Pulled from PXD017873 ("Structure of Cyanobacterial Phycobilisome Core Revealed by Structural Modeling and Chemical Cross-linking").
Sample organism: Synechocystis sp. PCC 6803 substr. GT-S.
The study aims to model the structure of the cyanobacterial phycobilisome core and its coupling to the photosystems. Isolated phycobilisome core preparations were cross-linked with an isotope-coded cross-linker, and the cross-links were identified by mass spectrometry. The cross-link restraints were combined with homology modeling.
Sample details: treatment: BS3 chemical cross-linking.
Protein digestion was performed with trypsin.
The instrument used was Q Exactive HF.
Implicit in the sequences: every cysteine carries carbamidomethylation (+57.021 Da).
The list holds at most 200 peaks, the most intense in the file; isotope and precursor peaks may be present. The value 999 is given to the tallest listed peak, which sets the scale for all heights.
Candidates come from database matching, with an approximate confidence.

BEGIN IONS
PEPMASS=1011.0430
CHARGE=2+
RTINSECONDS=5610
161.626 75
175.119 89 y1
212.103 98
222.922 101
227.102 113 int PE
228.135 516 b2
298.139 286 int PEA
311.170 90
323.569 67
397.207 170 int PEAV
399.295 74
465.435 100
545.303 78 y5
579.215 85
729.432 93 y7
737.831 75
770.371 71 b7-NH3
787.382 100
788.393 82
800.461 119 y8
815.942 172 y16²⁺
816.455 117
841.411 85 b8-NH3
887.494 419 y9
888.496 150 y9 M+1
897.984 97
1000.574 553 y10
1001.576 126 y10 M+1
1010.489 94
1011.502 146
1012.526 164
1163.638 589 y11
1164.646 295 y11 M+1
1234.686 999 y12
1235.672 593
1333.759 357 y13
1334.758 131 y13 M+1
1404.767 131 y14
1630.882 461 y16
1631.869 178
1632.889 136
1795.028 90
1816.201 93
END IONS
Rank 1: LNYPEAVAYISAAILEGAR [very high]
PTMs: none
Theoretical neutral mass: 2020.0629 Da
Share of listed intensity explained: 69%
Bond coverage: 12 of 18
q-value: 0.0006
Source protein: Urease subunit gamma (ureA, P73796)
Organism: Synechocystis sp.
Measured neutral mass: 2020.071 Da
Order taken from the database: L1-N2, P4-E5, A13-I14, L15-A18